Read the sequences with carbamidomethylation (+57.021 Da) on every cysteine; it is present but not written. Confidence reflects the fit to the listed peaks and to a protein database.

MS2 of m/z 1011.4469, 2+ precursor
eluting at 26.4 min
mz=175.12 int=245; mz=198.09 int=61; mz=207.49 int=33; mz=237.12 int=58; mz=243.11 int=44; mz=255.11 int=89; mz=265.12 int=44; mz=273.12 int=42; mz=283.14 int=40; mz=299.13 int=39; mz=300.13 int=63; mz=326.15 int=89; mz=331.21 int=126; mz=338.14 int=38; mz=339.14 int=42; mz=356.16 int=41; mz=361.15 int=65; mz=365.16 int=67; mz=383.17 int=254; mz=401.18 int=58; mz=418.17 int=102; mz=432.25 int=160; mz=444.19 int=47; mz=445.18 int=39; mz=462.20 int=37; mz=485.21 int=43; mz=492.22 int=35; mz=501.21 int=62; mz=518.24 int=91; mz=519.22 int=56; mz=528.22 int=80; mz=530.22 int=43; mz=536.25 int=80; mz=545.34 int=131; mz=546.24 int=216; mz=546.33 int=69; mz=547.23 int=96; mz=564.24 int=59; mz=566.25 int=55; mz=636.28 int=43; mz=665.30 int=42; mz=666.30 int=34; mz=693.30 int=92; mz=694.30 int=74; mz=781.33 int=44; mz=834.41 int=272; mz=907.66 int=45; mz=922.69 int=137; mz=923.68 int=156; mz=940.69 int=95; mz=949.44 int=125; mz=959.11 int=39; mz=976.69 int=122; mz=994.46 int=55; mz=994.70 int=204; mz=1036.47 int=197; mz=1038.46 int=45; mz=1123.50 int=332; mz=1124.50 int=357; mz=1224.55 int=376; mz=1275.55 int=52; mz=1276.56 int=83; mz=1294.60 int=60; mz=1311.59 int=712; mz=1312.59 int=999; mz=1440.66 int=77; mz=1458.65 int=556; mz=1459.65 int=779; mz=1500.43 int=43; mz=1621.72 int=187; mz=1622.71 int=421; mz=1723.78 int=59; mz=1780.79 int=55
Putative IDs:
* GAGGGTYFSTSSDCEITGVR | near certain
Chemical formula: C83H128N24O33S
Theoretical neutral mass: 2020.8796 Da
Error: -0.2 ppm
Share of listed intensity explained: 66%
Observed mass: 2020.879 Da
Peak annotations: [(175.12, "y1"), (237.12, "internal TY-28"), (243.11, "b4"), (265.12, "internal TY"), (273.12, "internal GGGT"), (300.13, "b5"), (331.21, "y3"), (383.17, "b6-18"), (401.18, "b6"), (432.25, "y4"), (536.25, "a7"), (545.34, "y5"), (546.24, "b7-18"), (564.24, "b7"), (693.30, "b8-18"), (834.41, "y7"), (949.44, "y8"), (1036.47, "y9"), (1123.50, "y10"), (1124.50, "y10 M+1"), (1224.55, "y11"), (1311.59, "y12"), (1312.59, "y12 M+1"), (1440.66, "y13-18"), (1458.65, "y13"), (1459.65, "y13 M+1"), (1621.72, "y14")]

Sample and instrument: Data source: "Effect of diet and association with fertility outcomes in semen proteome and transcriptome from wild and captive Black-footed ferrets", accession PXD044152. The origin of the sample is Mustela nigripes. Proteins were subjected to digestion with trypsin.